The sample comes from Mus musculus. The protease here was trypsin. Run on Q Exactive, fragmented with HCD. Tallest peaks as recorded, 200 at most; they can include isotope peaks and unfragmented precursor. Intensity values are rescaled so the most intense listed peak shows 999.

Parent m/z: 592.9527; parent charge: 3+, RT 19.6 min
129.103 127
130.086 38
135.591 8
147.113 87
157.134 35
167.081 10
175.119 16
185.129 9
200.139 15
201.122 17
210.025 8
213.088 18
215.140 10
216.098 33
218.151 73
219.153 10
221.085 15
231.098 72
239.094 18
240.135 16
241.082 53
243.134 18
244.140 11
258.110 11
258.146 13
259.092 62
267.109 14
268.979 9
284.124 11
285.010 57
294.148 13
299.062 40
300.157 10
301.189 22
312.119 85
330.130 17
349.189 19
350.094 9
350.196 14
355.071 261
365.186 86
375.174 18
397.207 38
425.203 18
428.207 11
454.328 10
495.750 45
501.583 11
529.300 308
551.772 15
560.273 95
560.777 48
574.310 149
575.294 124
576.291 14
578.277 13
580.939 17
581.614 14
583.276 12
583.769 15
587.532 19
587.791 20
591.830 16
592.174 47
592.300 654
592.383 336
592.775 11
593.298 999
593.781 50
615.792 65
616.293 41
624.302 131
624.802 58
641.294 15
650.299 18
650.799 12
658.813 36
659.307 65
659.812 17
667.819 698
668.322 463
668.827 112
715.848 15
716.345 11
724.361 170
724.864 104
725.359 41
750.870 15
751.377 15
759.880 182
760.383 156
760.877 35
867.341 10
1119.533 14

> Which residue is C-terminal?
K (lysine).

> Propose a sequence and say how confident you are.
EEALSQEQQRSSQEK 99%

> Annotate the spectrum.
y1-H2O	129.103
y1-NH3	130.086
y1	147.113
internal AL-CO	157.134
internal AL	185.129
internal LS	201.122
internal SQ	216.098
a2	231.098
b2-H2O	241.082
internal RS	244.140
internal QE	258.110
y2-H2O	258.146
b2	259.092
b3-H2O	312.119
b3	330.130
b4-H2O	425.203
y8^2	495.750
y9^2	560.273
y9^2+i	560.777
y5	578.277
y10-NH3^2	615.792
y10-NH3^2+i	616.293
y10^2	624.302
y10^2+i	624.802
y11-H2O^2	658.813
y11-NH3^2	659.307
y11-NH3^2+i	659.812
y11^2	667.819
y11^2+i	668.322
y11^2+2i	668.827
y12-NH3^2	715.848
y12-NH3^2+i	716.345
y12^2	724.361
y12^2+i	724.864
y12^2+2i	725.359
y13-H2O^2	750.870
y13-H2O^2+i	751.377
y13^2	759.880
y13^2+i	760.383
y9	1119.533

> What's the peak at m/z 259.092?
The signal at m/z 259.092 corresponds to b2, namely the first 2 residues (EE), charge 1+.

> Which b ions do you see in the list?
b2 and b3.

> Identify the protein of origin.
Huntingtin-interacting protein 1-related protein (Hip1r, Q9JKY5), residues 581 to 595.